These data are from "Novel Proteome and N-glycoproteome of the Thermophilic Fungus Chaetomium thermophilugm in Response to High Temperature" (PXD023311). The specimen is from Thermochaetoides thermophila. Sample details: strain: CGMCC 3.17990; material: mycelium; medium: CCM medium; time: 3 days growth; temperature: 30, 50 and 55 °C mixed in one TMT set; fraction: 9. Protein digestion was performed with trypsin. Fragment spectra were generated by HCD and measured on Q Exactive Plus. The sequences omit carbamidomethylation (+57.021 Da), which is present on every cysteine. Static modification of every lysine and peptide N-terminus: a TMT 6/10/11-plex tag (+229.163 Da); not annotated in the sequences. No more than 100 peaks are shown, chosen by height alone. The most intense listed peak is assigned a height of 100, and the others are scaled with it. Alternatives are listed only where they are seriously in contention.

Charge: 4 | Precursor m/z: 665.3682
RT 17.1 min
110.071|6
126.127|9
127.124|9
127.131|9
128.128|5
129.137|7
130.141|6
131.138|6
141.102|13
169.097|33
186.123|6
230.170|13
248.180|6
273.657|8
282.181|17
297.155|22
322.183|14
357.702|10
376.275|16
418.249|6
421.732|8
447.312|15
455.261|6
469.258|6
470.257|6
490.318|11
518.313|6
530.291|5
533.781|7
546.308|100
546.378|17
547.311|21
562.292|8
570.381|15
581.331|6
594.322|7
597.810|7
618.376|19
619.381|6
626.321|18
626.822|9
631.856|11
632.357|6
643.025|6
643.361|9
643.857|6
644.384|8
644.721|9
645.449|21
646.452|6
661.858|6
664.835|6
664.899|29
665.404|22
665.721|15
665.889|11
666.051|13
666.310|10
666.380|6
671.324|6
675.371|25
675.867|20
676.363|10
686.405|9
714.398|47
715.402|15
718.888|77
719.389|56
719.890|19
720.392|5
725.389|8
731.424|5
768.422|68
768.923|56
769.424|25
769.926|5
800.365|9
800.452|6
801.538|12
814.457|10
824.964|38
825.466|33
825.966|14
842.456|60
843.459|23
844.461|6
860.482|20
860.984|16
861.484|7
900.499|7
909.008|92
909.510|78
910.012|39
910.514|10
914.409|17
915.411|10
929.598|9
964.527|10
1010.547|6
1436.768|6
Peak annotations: y_1 +K = 376.275, y_3 +PP = 570.381, y_8^2+ = 581.331, y_9^2+ +T = 631.856, y_10^2+ +S = 675.371, y_11 +S = 1436.768, y_11^2+ = 718.888, y_12^2+ +V = 768.422, y_13^2+ +I = 824.964, y_14^2+ +A = 860.482, y_15^2+ +P = 909.008, b_2 +ST = 418.249, b_3 +Q = 546.308, b_4 +P = 643.361, b_5 +A = 714.398, b_6 +Q = 842.456, b_8 +PA = 1010.547, y_15-17^2+ = 900.499, y_16-17^2+ = 964.527, a_3 = 518.313, a_5 = 686.405, a_6 = 814.457, PA-28 internal = 141.102, PA internal = 169.097, PAI internal = 282.181, QPA internal = 297.155, cleaved tag = 230.170, reporter ion = 126.127, reporter ion = 127.124, reporter ion = 127.131, reporter ion = 128.128, reporter ion = 129.137, reporter ion = 130.141, reporter ion = 131.138, b_3 iso1 = 547.311, y_9^2+ iso1 = 632.357, y_10^2+ iso1 = 675.867, y_10^2+ iso2 = 676.363, b_5 iso1 = 715.402, y_11^2+ iso1 = 719.389, y_11^2+ iso2 = 719.890, y_11^2+ iso3 = 720.392, y_12^2+ iso1 = 768.923, y_12^2+ iso2 = 769.424, y_12^2+ iso3 = 769.926, y_13^2+ iso1 = 825.466, y_13^2+ iso2 = 825.966, b_6 iso1 = 843.459, b_6 iso2 = 844.461, y_14^2+ iso1 = 860.984, y_14^2+ iso2 = 861.484, y_15^2+ iso1 = 909.510, y_15^2+ iso2 = 910.012, y_15^2+ iso3 = 910.514
Interpretation: STQPAQPAIVSSTSNFSRPPK
Estimated confidence: 0.99
PTMs: only the fixed ones
Theoretical neutral mass: 2657.4543 Da
Error: -4.0 ppm
Bond coverage: 14 of 20
From protein: MIF4G domain-containing protein (CTHT_0071550, G0SFP0)
Residues: 543-563
Species: Chaetomium thermophilum
Order not fixed by the main ion series: S1-T2, S14-R18
Looks chimeric with: M[Oxidation]PLVGGHEGAGVVVAK [z=3] - y_2 = 447.312, y_3 = 546.378, y_4 = 645.449, b_6 = 800.452, y_6 = 801.538, y_8 = 929.598